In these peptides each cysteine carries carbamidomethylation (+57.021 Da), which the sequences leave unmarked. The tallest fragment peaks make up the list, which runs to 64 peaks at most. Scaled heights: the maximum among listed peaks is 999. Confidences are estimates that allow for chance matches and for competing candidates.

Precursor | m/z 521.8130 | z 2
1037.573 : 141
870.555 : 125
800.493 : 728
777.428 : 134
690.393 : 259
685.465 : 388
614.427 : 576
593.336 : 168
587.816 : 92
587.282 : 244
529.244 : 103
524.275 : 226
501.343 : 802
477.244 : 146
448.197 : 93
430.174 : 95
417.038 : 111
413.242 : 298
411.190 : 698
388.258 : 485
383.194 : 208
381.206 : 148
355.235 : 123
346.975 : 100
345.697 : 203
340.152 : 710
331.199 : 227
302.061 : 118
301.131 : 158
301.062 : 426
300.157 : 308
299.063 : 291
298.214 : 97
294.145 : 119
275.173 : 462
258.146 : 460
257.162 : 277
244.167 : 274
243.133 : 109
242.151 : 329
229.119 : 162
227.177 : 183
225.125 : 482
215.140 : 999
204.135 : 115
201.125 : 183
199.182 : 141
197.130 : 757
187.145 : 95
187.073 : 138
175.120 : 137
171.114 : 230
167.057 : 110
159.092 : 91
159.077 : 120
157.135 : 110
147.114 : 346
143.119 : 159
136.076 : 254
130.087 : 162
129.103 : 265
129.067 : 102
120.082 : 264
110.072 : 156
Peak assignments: 129.103: y1-H2O+, 130.087: y1-NH3+, 147.114: y1+, 159.077: DA-CO internal, 187.073: DA internal, 199.182: LL-CO internal, 201.125: LD-CO internal, 215.140: a2+, 225.125: b2-H2O+, 227.177: LL internal, 229.119: LD internal, 242.151: IQ internal, 243.133: b2+, 257.162: y2-H2O+, 258.146: y2-NH3+, 275.173: y2+, 298.214: ALL internal, 300.157: LDA internal, 340.152: b3-H2O+, 355.235: LIQ internal, 388.258: y3+, 411.190: b4-H2O+, 413.242: LDAL internal, 501.343: y4+, 524.275: b5-H2O+, 614.427: y5+, 685.465: y6+, 800.493: y7+
Proposed peptides:
1. ELDALLIQK, confident
Mods: none | Elemental formula: C47H83N11O15 | Monoisotopic mass: 1041.6070 Da | Explained intensity: 61% | Cleavages seen: 7 of 8 | Organism: Homo sapiens

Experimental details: The sample is from Homo sapiens. The peptides result from digestion with trypsin. Fragmentation technique: HCD.